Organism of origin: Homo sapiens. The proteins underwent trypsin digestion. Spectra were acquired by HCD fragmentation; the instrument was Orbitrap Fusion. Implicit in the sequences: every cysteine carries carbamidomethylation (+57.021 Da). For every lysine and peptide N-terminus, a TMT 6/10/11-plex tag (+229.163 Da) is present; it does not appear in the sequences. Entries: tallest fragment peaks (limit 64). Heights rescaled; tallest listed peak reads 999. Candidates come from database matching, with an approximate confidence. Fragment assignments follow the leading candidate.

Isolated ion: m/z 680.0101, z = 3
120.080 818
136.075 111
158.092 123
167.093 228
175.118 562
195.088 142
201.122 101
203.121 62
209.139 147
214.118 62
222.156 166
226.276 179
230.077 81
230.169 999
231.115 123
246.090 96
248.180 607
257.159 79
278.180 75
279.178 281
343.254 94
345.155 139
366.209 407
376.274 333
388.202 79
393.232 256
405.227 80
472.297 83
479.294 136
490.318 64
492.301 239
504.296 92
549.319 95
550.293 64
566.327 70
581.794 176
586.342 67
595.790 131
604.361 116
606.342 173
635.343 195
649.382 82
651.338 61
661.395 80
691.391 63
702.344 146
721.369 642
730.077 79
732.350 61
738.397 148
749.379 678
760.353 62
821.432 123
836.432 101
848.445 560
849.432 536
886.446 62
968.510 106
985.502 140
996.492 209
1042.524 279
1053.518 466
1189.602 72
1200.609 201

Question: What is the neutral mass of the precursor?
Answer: Neutral mass: 2037.008 Da; formula: (m/z − 1.00728) × 3.

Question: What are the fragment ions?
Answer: 120.080: immonium F; 136.075: immonium Y; 158.092: y1-NH3; 167.093: GH-CO internal; 175.118: y1; 195.088: GH internal; 203.121: y3++; 214.118: VN internal; 230.077: GGD internal; 230.169: tag ion; 231.115: MV internal; 246.090: NM internal; 257.159: y2-NH3; 345.155: VNM internal; 388.202: y3-NH3; 393.232: b1; 405.227: y3; 492.301: b2; 504.296: y4; 549.319: b3; 595.790: b9++; 606.342: b4; 635.343: y5; 702.344: b11++; 721.369: b5; 732.350: y6-NH3; 749.379: y6; 821.432: a6; 848.445: y7; 849.432: b6; 985.502: y8; 996.492: b7; 1042.524: y9; 1053.518: b8; 1189.602: y10

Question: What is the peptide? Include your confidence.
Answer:
1) YVGGDQFGHVNMVMVR (99%)

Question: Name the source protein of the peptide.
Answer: Protein ILRUN (ILRUN, Q9H6K1), residues 117 to 132.

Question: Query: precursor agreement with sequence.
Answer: The m/z calculates to 680.0115, so the error is -2.1 ppm.